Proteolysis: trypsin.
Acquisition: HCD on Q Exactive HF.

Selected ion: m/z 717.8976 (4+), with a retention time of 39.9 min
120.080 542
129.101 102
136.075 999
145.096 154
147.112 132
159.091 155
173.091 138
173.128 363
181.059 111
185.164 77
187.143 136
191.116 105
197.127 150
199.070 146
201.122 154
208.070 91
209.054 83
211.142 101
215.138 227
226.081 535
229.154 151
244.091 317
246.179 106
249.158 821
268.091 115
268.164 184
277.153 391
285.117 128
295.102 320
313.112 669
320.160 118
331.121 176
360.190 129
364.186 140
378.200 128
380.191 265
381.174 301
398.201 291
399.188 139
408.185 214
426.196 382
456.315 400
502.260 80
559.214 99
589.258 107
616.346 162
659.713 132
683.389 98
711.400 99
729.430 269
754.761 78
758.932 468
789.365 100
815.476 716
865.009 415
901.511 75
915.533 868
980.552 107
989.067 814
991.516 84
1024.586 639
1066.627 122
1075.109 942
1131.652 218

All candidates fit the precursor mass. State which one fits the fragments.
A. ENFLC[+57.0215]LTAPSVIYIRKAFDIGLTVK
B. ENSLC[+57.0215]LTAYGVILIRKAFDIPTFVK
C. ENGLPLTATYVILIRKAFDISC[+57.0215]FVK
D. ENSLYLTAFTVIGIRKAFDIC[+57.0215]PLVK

Answer: D
Matched b and y ions by option: 3 for A, 5 for B, 4 for C and 19 for D.

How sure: almost certain
Peak assignments:
ion	m/z
y1	147.112
y2	246.179
y4	456.315
y5	616.346
y6	729.430
y8	991.516
y13++	758.932
y14++	815.476
y15++	865.009
y16++	915.533
y17++	989.067
y17+++	659.713
y18++	1024.586
y18+++	683.389
y19++	1075.109
y20++	1131.652
y20+++	754.761
b2	244.091
b3	331.121
y1-H2O	129.101
y2-NH3	229.154
y17-NH3++	980.552
b2-H2O	226.081
b3-H2O	313.112
b4-H2O	426.196
b5-H2O	589.258
internal TA-CO	145.096
internal TA	173.091
internal SL-CO	173.128
internal LT-CO	187.143
internal LT-H2O	197.127
internal SL	201.122
internal PL	211.142
internal LT	215.138
internal LY-CO	249.158
internal LY	277.153
internal TAF	320.160
internal YLT-H2O	360.190
internal SLY	364.186
internal YLT	378.200
imm(F)	120.080
imm(Y)	136.075